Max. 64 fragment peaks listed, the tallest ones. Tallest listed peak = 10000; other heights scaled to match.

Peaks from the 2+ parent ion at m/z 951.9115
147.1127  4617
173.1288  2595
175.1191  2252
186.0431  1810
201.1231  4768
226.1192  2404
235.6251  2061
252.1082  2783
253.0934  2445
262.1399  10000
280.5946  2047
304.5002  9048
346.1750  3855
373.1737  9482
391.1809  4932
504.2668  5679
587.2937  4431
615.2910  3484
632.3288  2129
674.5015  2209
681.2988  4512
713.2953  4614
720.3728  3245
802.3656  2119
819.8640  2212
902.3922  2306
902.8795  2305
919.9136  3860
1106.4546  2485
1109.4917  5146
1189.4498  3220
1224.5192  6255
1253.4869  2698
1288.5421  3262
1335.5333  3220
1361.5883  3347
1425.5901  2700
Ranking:
#1 VTYNHDGSYSM(ox)QIEDK (prob. 99%)
PTMs: oxidation on M11
Chemical formula: C80H119N21O31S
Matched intensity: 62%
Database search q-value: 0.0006
Taxon: Homo sapiens
Cleavage: one end was not made by the enzyme
Residues whose order the peaks leave open: Y3-N4, D6-M11
Marked peaks:
147.1127  4617 y1
173.1288  2595 a2
175.1191  2252 none
186.0431  1810 none
201.1231  4768 b2
226.1192  2404 none
235.6251  2061 none
252.1082  2783 internal NH
253.0934  2445 internal HD
262.1399  10000 y2
280.5946  2047 none
304.5002  9048 none
346.1750  3855 b3-H2O
373.1737  9482 y3-H2O
391.1809  4932 y3
504.2668  5679 y4
587.2937  4431 a5
615.2910  3484 b5
632.3288  2129 y5
674.5015  2209 none
681.2988  4512 y12-CH4SO^2
713.2953  4614 y12^2
720.3728  3245 none
802.3656  2119 none
819.8640  2212 none
902.3922  2306 y15^2
902.8795  2305 none
919.9136  3860 parent-CH4SO^2
1106.4546  2485 b10-H2O
1109.4917  5146 none
1189.4498  3220 none
1224.5192  6255 none
1253.4869  2698 b11-H2O
1288.5421  3262 y11
1335.5333  3220 none
1361.5883  3347 none
1425.5901  2700 y12

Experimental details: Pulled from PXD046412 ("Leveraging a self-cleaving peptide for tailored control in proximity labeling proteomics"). Taxon: Homo sapiens. For digestion, trypsin was used. Spectra were acquired on Q Exactive HF. These are deconvoluted peaks, so an ion of higher charge, the precursor included, can appear at its 1+ m/z.